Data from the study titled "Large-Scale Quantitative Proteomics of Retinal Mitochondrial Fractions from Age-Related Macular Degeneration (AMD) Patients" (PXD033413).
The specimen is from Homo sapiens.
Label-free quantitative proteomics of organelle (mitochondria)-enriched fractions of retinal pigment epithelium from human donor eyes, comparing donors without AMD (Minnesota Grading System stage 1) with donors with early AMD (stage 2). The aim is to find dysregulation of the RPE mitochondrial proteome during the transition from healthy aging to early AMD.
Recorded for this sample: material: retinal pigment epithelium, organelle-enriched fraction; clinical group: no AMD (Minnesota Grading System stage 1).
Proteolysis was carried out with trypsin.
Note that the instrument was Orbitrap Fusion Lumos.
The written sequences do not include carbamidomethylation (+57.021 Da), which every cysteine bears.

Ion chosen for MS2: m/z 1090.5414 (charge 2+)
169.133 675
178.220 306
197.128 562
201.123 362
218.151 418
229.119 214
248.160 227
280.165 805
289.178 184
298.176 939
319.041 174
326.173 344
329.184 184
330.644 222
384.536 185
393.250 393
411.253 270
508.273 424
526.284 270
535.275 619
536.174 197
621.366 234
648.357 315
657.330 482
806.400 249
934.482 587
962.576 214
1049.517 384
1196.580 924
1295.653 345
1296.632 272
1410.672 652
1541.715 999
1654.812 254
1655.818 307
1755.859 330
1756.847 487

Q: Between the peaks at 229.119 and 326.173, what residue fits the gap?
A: It works out to 97.054, which fits proline (P) (residue mass 97.053).

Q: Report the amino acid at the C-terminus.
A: Lysine, K.

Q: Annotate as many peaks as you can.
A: [(218.151, "y2"), (535.275, "y5"), (648.357, "y6"), (934.482, "y9"), (1049.517, "y10"), (1196.580, "y11"), (1295.653, "y12"), (1410.672, "y13"), (1541.715, "y14"), (1654.812, "y15"), (1755.859, "y16"), (229.119, "b2"), (326.173, "b3"), (526.284, "b5"), (329.184, "y3-18"), (508.273, "b5-18"), (621.366, "b6-18"), (201.123, "a2"), (298.176, "a3"), (169.133, "int(PV-28)"), (197.128, "int(PV)"), (657.330, "int(PVTIMD)"), (1655.818, "y15+i")]

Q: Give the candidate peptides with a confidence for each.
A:
* DIPVTIMDVFDQSALSTEAK - 0.99

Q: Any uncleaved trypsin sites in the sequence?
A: It has none.

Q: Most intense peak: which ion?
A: m/z 1541.715 represents y14, namely the last 14 residues (MDVFDQSALSTEAK), charge 1+.

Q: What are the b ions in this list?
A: b2, b3 and b5.

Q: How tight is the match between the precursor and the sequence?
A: The deviation from the calculated m/z of 1090.5432 is -1.7 ppm.